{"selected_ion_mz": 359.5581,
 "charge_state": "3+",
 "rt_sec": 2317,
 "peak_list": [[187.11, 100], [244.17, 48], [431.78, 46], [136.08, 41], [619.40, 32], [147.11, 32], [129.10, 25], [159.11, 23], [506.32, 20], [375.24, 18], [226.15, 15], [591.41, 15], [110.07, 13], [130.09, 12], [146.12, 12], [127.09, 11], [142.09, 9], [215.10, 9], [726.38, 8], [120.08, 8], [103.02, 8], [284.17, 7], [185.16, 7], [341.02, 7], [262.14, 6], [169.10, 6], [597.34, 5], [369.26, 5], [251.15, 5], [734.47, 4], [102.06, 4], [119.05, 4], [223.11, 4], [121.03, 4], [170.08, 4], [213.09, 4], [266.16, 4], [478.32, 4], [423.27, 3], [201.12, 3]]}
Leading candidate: DVLVRHLPK - very high, 99%
Modifications: none | Calculated monoisotopic mass: 1075.6502 Da | Error: +2.1 ppm | Share of listed intensity explained: 59% | Bonds covered: 4 of 8 | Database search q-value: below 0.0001 | Species: Mus musculus | Measured neutral mass: 1075.652 Da | Stretches of unproven order: D1-V2, V4-L7
Annotated peaks:
* 187.11 = a2
* 244.17 = y2
* 431.78 = y7^2
* 147.11 = y1
* 129.10 = y1-H2O
* 506.32 = internal LVRH
* 375.24 = y6^2
* 226.15 = y2-H2O
* 110.07 = H immonium
* 130.09 = y1-NH3
* 215.10 = b2
* 369.26 = internal LVR
* 251.15 = internal HL
* 423.27 = y7-NH3^2

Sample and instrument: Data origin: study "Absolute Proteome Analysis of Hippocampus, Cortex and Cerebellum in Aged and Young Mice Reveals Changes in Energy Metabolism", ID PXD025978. The biological material was derived from Mus musculus. Recorded for this sample: strain: C57BL/10J; extract: SDS lysate, MED FASP LysC and trypsin digest. Cleaved with trypsin. Instrument: Q Exactive HF; fragmentation: HCD.